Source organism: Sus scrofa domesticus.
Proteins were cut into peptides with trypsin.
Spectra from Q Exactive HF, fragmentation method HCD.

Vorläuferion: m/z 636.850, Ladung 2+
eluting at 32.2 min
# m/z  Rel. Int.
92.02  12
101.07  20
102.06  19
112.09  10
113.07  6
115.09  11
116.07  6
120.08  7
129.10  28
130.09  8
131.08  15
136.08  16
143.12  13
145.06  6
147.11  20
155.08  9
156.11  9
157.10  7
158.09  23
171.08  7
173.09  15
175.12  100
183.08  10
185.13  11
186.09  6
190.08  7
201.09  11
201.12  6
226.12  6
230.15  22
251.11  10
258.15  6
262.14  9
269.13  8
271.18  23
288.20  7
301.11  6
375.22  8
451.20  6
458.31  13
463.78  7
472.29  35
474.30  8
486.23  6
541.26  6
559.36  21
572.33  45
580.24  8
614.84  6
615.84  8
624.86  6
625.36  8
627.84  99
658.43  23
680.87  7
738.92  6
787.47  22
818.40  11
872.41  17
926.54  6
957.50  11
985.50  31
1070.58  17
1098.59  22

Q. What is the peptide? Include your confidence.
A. EAEREVTGLLR 99%

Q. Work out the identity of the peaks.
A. [(175.12, "y1"), (288.20, "y2"), (458.31, "y4"), (559.36, "y5"), (658.43, "y6"), (787.47, "y7"), (472.29, "y8^2+"), (572.33, "y10^2+"), (201.09, "b2"), (486.23, "b4"), (872.41, "b8"), (985.50, "b9"), (1098.59, "b10"), (158.09, "y1-NH3"), (271.18, "y2-NH3"), (926.54, "y8-NH3"), (463.78, "y8-NH3^2+"), (183.08, "b2-H2O"), (102.06, "a1"), (173.09, "a2"), (957.50, "a9"), (1070.58, "a10"), (627.84, "precursor-H2O^2+"), (201.12, "VT internal"), (258.15, "VTG internal"), (112.09, "R-NH3 immonium")]

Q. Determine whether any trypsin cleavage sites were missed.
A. 1 (after R4).

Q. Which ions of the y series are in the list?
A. y1, y2, y4, y5, y6, y7, y8 and y10.

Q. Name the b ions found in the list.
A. b2, b4, b8, b9 and b10.